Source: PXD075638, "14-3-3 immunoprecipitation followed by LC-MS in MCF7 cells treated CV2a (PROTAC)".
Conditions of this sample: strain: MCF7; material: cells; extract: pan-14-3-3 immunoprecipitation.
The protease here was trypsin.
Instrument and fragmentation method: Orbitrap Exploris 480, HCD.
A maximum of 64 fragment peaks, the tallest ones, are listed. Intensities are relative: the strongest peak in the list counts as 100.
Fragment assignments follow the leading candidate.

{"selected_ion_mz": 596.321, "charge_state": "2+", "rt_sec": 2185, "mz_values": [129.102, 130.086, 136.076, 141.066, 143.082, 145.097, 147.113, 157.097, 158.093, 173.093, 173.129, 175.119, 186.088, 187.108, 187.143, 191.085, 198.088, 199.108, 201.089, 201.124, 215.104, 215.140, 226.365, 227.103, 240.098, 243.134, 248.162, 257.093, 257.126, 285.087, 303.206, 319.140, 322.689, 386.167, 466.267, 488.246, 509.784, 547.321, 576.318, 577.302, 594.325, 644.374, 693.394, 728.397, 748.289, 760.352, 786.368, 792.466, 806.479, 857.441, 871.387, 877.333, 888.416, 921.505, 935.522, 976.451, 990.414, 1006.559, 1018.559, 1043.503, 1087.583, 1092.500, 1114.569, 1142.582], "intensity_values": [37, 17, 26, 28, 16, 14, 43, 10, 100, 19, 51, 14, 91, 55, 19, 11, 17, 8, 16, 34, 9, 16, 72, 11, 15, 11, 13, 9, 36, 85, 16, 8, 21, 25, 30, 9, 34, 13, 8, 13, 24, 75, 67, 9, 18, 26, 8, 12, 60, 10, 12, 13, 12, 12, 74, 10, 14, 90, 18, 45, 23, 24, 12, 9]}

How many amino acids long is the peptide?
The peptide has 11 residues.

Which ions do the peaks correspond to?
y1 +K	147.113
y3 +GV	303.206
y4 +Y	466.267
y5 +Q	594.325
y6 +V	693.394
y7 +I	806.479
y8 +E	935.522
y9 +A	1006.559
b2 +NA	186.088
b3 +A	257.126
b4 +E	386.167
y1-18	129.102
y1-17	130.086
y5-17	577.302
b3-17	240.098
a2	158.093
int AA	143.082
int GV	157.097
int AE-28	173.093
int AE	201.089
int EI-28	215.140
int EI	243.134
immonium Y	136.076

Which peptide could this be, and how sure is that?
1) NAAEIVQYGVK (confidence 99%)

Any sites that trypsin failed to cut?
It has none.

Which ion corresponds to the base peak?
Ion a2 is the peak at m/z 158.093: the first 2 residues (NA), charge 1+, minus CO.